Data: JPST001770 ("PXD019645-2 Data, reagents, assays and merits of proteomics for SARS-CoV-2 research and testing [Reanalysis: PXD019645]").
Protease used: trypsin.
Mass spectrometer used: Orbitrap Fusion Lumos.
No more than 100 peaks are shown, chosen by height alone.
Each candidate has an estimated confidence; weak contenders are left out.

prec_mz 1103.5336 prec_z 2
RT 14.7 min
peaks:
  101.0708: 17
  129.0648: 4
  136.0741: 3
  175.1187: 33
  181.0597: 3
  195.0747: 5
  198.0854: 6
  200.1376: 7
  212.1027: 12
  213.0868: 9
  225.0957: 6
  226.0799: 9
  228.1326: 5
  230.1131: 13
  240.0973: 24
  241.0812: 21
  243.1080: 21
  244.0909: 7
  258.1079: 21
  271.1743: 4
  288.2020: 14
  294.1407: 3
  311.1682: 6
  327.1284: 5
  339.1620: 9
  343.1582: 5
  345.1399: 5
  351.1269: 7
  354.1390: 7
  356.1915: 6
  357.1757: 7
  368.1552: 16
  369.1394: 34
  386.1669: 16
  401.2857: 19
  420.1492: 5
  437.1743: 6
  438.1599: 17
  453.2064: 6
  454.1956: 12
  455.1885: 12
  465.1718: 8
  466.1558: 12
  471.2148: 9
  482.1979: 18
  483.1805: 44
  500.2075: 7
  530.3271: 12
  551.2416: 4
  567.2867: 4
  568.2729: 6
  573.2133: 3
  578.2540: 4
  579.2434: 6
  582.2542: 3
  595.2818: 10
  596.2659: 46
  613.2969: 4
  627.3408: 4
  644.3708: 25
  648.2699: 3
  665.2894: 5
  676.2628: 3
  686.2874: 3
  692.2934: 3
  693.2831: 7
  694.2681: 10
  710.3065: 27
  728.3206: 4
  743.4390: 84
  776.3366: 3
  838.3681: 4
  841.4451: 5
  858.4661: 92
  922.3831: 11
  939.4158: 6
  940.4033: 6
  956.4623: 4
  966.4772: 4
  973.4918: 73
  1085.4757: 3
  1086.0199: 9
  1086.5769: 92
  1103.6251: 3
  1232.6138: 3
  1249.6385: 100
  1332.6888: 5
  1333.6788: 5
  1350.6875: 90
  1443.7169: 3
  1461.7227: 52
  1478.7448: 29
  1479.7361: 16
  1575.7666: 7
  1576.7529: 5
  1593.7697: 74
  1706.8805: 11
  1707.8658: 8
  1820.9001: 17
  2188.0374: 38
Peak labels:
175.1187  y(1) +R
288.2020  y(2) +I
401.2857  y(3) +I
530.3271  y(4) +E
644.3708  y(5) +N
743.4390  y(6) +V
858.4661  y(7) +D
973.4918  y(8) +D
1086.5769  y(9) +L
1249.6385  y(10) +Y
1350.6875  y(11) +T
1478.7448  y(12) +Q
1593.7697  y(13) +D
1820.9001  y(15) +NL
258.1079  b(2) +QE
386.1669  b(3) +Q
500.2075  b(4) +N
613.2969  b(5) +L
728.3206  b(6) +D
271.1743  y(2)-17
627.3408  y(5)-17
841.4451  y(7)-17
956.4623  y(8)-17
1232.6138  y(10)-17
1461.7227  y(12)-17
1575.7666  y(13)-18
966.4772  y(16)-17^2
240.0973  b(2)-18
241.0812  b(2)-17
368.1552  b(3)-18
369.1394  b(3)-17
482.1979  b(4)-18
483.1805  b(4)-17
595.2818  b(5)-18
596.2659  b(5)-17
710.3065  b(6)-18
838.3681  b(7)-18
939.4158  b(8)-18
940.4033  b(8)-17
101.0708  a(1)
230.1131  a(2)
200.1376  int. NL-28
228.1326  int. NL
243.1080  int. QN
244.0909  int. DQ
327.1284  int. DQT-18
343.1582  int. NLD
345.1399  int. DQT
356.1915  int. QNL
357.1757  int. LDQ
136.0741  Imm-Y
1479.7361  y(12) M+1
Likeliest peptide: QEQNLDQTYLDDVNEIIR 99%
Modifications: none | Chemical formula: C93H148N26O36 | Mass error: -1.0 ppm | Share of listed intensity explained: 79% | Backbone bonds with an ion: 16 of 17 | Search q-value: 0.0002 | Order taken from the database: Q1-E2